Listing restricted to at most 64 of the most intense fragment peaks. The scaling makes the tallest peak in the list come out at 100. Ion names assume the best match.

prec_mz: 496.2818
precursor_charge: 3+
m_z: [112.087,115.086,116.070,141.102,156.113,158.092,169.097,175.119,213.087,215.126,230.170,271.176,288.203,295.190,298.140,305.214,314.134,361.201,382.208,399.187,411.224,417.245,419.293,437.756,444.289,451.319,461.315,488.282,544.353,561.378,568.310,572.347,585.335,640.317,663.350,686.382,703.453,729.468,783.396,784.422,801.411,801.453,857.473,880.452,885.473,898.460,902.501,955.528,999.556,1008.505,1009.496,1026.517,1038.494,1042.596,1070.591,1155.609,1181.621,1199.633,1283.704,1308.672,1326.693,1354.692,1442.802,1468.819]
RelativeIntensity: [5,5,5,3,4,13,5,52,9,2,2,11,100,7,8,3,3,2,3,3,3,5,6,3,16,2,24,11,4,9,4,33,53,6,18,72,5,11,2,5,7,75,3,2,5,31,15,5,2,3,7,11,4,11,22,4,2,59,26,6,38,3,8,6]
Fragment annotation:
ion	m/z
imm R-17	112.09
internal-PA-28	141.10
y1-17	158.09
internal-PA	169.10
y1	175.12
internal-PD	213.09
y2-17	271.18
y2	288.20
b2^2	295.19
internal-PAE	298.14
whole tag	305.21
internal-PDT	314.13
internal-TPAE	399.19
internal-PAEL	411.22
y3	417.25
b1	461.32
y4	488.28
a2	561.38
y5-17	568.31
b2-17	572.35
y5	585.34
y6	686.38
y7-18	783.40
b4-17	784.42
y7	801.41
b4	801.45
y8-18	880.45
b5-17	885.47
y8	898.46
b5	902.50
b6	999.56
y9-18	1008.51
y9-17	1009.50
y9	1026.52
a7	1042.60
b7	1070.59
b8-18	1181.62
b8	1199.63
Candidate: (tmtpro)-RQPDTPAELR
ID confidence: 99%
Calculated monoisotopic mass: 1485.8224 Da; Precursor mass error: +0.8 ppm; Share of listed intensity explained: 78%; Cleavages seen: 9 of 9; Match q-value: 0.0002; Protein match: Maleylacetoacetate isomerase (Gstz1, Q9WVL0); Stretches of unproven order: none

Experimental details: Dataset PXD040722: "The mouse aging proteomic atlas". The sample was taken from Mus musculus. Sample conditions: strain: C57BL/6J; genotype: wild type; mixed in run: ages 6, 15, 24 and 30 months. The protein sample was treated with trypsin for digestion. Data acquired on Orbitrap Fusion Lumos.